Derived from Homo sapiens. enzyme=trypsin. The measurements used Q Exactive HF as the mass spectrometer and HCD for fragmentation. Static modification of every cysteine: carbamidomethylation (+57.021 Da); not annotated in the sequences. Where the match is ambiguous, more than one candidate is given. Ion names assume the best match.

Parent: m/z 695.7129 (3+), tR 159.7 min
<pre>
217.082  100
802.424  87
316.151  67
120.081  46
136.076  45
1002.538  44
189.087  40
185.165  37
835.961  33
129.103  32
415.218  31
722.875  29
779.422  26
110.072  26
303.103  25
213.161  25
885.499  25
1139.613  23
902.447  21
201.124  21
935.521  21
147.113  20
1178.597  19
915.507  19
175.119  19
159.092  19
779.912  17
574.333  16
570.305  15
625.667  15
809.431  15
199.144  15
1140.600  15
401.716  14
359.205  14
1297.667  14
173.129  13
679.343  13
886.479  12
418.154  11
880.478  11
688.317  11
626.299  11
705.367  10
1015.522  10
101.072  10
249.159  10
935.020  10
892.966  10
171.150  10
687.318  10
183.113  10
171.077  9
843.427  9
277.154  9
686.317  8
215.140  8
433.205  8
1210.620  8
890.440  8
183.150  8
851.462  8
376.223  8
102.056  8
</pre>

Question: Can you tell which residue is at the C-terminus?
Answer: Arginine (R)

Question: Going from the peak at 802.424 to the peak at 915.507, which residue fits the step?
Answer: The residue mass of leucine or isoleucine (L/I) is 113.084, which matches the gap of 113.083.

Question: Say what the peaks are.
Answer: 102.056 = immonium E | 110.072 = immonium H | 120.081 = immonium F | 171.150 = VV-CO internal | 173.129 = SL-CO internal | 175.119 = y1 | 183.113 = SL-H2O internal | 185.165 = VI-CO internal | 189.087 = a2 | 199.144 = VV internal | 201.124 = SL internal | 213.161 = VI internal | 217.082 = b2 | 316.151 = b3 | 401.716 = y7^2 | 415.218 = b4 | 570.305 = y10^2 | 574.333 = y5 | 705.367 = y6 | 722.875 = y13^2 | 779.422 = y14^2 | 802.424 = y7 | 835.961 = y15^2 | 885.499 = y16^2 | 915.507 = y8 | 935.020 = y17^2 | 935.521 = y17^2 M+1 | 1002.538 = y9 | 1139.613 = y10 | 1210.620 = y11 | 1297.667 = y12

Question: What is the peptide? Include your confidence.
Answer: SEVVILFSAHSLPMSVVNR (prob. 0.99)

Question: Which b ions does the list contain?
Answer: b2, b3 and b4.

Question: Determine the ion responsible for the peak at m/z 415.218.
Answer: Peak at m/z 415.218, assigned b4: the first 4 residues (SEVV), charge 1+.

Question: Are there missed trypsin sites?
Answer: No missed cleavages.